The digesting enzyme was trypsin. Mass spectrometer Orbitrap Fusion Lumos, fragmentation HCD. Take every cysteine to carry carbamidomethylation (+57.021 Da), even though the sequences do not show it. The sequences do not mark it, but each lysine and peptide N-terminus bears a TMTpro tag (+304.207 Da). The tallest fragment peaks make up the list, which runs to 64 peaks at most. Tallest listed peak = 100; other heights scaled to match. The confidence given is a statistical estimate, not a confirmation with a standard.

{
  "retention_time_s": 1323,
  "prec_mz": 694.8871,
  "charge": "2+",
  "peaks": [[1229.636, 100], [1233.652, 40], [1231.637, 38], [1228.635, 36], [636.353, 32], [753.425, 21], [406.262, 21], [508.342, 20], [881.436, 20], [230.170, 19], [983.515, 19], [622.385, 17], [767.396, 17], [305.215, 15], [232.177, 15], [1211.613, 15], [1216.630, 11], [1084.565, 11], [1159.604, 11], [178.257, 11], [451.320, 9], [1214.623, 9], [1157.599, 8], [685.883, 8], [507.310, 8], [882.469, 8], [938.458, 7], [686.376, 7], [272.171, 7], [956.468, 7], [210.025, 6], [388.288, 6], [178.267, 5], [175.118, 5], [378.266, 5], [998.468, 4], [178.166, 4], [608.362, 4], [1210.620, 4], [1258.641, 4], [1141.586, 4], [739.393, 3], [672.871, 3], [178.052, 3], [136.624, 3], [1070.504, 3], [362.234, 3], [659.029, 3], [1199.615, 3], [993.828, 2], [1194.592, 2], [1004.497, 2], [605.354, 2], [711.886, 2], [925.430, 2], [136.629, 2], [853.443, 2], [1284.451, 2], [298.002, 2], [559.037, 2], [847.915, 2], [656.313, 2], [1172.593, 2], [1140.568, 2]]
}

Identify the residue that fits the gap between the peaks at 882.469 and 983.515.
A difference of 101.046 is observed; it matches threonine (T), residue mass 101.048.

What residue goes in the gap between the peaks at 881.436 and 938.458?
A difference of 57.022 is observed; it matches glycine (G), residue mass 57.021.

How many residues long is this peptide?
It has 7 residues.

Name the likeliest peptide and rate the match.
TTEMNGK (prob. 0.99)

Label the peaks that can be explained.
636.353: b3, 753.425: y4, 406.262: b1, 508.342: y2, 881.436: b5, 983.515: y6, 622.385: y3, 767.396: b4, 305.215: whole tag, 451.320: y1, 685.883: precursor-H2O^2+, 507.310: b2, 882.469: y5, 938.458: b6, 686.376: precursor-NH3^2+, 378.266: a1, 608.362: a3, 739.393: a4, 605.354: y3-NH3, 853.443: a5

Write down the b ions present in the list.
b1, b2, b3, b4, b5 and b6.